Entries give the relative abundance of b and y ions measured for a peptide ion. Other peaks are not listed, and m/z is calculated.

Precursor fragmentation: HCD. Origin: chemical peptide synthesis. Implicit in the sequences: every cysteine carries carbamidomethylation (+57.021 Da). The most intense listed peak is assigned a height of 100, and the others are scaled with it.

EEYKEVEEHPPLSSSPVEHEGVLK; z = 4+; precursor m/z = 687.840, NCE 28
[147.11,19] y1
[228.13,5] y6 3+
[259.09,14] b2
[260.20,8] y2
[341.70,15] y6 2+
[406.22,6] y7 2+
[416.29,7] y4
[422.16,2] b3
[493.60,4] y14 3+
[504.28,23] y9 2+
[525.95,100] y15 3+
[545.33,9] y5
[547.80,3] y10 2+
[571.64,4] y16 3+
[587.26,19] b9 2+
[614.65,7] y17 3+
[634.83,3] y12 2+
[635.78,5] b10 2+
[657.67,3] y18 3+
[682.39,33] y6
[690.69,4] y19 3+
[691.37,9] y13 2+
[733.70,12] y20 3+
[735.34,4] b19 3+
[739.90,23] y14 2+
[776.40,7] y21 3+
[778.36,5] b20 3+
[778.36,5] b6
[784.37,3] b13 2+
[788.42,41] y15 2+
[797.36,7] b21 3+
[811.43,30] y7
[827.88,3] b14 2+
[830.39,10] b22 3+
[868.08,6] b23 3+
[871.40,17] b15 2+
[907.40,5] b7
[910.50,4] y8
[969.46,3] b17 2+
[1007.55,9] y9
[1033.98,2] b18 2+
[1036.45,6] b8
[1173.51,18] b9

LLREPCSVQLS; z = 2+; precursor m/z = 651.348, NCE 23
[106.05,1] y1
[219.13,36] y2
[227.18,4] b2
[347.19,20] y3
[383.28,8] b3
[385.20,1] b6 2+
[428.72,6] b7 2+
[446.26,2] y4
[478.26,17] b8 2+
[512.32,12] b4
[542.28,100] b9 2+
[598.83,50] b10 2+
[609.37,2] b5
[769.40,10] b6
[790.38,6] y7
[856.43,14] b7
[919.42,2] y8
[955.50,61] b8
[1075.52,6] y9
[1083.56,67] b9
[1196.65,1] b10

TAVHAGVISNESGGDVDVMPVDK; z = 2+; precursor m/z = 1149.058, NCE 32
[147.11,6] y1
[173.09,4] b2
[262.14,29] y2
[272.16,1] b3
[361.21,4] y3
[409.22,25] b4
[458.26,100] y4
[480.26,23] b5
[537.28,20] b6
[540.28,1] b11 2+
[583.79,1] b12 2+
[589.30,25] y5
[636.35,32] b7
[640.82,1] b14 2+
[688.37,11] y6
[698.33,6] b15 2+
[747.86,1] b16 2+
[749.43,19] b8
[803.40,7] y7
[805.38,8] b17 2+
[836.46,4] b9
[854.91,2] b18 2+
[902.47,7] y8
[950.51,3] b10
[1013.48,9] y20 2+
[1017.49,1] y9
[1063.02,2] y21 2+
[1074.51,2] y10
[1079.55,8] b11
[1131.54,4] y11
[1166.58,4] b12
[1218.57,5] y12
[1223.60,2] b13
[1280.62,1] b14
[1347.61,2] y13
[1395.65,7] b15
[1461.65,2] y14
[1494.72,3] b16
[1548.68,9] y15
[1609.75,10] b17
[1661.77,7] y16
[1708.81,6] b18
[1760.84,1] y17
[1817.86,6] y18
[1839.85,11] b19
[1888.90,4] y19

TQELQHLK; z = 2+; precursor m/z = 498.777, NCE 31
[147.11,38] y1
[230.11,63] b2
[260.20,11] y2
[359.16,21] b3
[397.26,19] y3
[448.25,10] y7 2+
[525.31,10] y4
[638.40,28] y5
[767.44,100] y6

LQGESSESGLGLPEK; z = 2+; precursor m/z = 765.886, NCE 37
[147.11,18] y1
[242.15,26] b2
[276.16,10] y2
[299.17,11] b3
[373.21,100] y3
[486.29,10] y4
[543.31,16] y5
[656.40,2] y6
[713.42,6] y7
[800.45,14] y8
[929.49,4] y9
[1016.53,6] y10
[1103.56,10] y11
[1289.62,16] y13

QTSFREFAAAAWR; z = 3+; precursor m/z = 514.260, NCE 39
[175.12,95] y1
[216.62,1] y3 2+
[287.66,2] y5 2+
[361.20,34] y2
[432.24,71] y3
[461.23,4] y8 2+
[503.27,97] y4
[539.28,12] y9 2+
[574.31,100] y5
[612.82,19] y10 2+
[645.35,52] y6
[656.33,95] y11 2+
[706.86,36] y12 2+
[749.36,3] b6
[792.42,17] y7
[921.46,18] y8
[1109.54,3] b10